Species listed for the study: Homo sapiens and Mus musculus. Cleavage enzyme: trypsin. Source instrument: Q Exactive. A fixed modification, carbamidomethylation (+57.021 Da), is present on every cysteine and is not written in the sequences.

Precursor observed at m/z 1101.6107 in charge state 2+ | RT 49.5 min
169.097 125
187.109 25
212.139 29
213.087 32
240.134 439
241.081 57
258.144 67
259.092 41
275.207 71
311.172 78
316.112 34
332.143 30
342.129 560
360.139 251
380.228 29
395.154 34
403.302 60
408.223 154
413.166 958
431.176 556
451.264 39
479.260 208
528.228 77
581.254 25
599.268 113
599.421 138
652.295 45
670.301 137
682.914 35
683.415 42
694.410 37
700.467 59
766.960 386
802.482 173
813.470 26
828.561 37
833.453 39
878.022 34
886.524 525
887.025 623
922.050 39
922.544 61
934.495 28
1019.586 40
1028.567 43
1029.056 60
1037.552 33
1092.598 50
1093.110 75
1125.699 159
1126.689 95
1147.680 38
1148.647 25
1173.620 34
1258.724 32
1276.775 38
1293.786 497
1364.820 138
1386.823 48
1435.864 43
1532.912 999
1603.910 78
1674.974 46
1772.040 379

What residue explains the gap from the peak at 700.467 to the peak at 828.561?
The interval measures 128.094 and matches lysine (K), residue mass 128.095.

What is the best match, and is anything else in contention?
(+42.01)-SETAPAAPAAPAPAEKTPVKKK (99%)

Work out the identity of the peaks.
int AP: 169.097
int APA: 240.134
b2-H2O: 241.081
int EK: 258.144
b2: 259.092
y2: 275.207
int APAA: 311.172
a3: 332.143
b3-H2O: 342.129
b3: 360.139
y3: 403.302
int PAAPA: 408.223
b4-H2O: 413.166
b4: 431.176
int PAAPAA: 479.260
b5: 528.228
b6-H2O: 581.254
b6: 599.268
y5: 599.421
b7-H2O: 652.295
b7: 670.301
y13^2+: 682.914
y13^2+ 13C: 683.415
y6: 700.467
y15^2+: 766.960
y16^2+: 802.482
y7: 828.561
y18^2+: 886.524
y18^2+ 13C: 887.025
y19^2+: 922.050
y19^2+ 13C: 922.544
b21^2+: 1028.567
precursor-H2O^2+: 1092.598
y10: 1125.699
y12-NH3: 1276.775
y12: 1293.786
y13: 1364.820
y14: 1435.864
y15: 1532.912
y17: 1674.974
y18: 1772.040

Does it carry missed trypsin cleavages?
Yes: after K16, K20 and K21 (3 in all).

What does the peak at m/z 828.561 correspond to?
m/z 828.561 represents y7, namely the last 7 residues (KTPVKKK), charge 1+.

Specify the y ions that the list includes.
y2, y3, y5, y6, y7, y10, y12, y13, y14, y15, y16, y17, y18 and y19.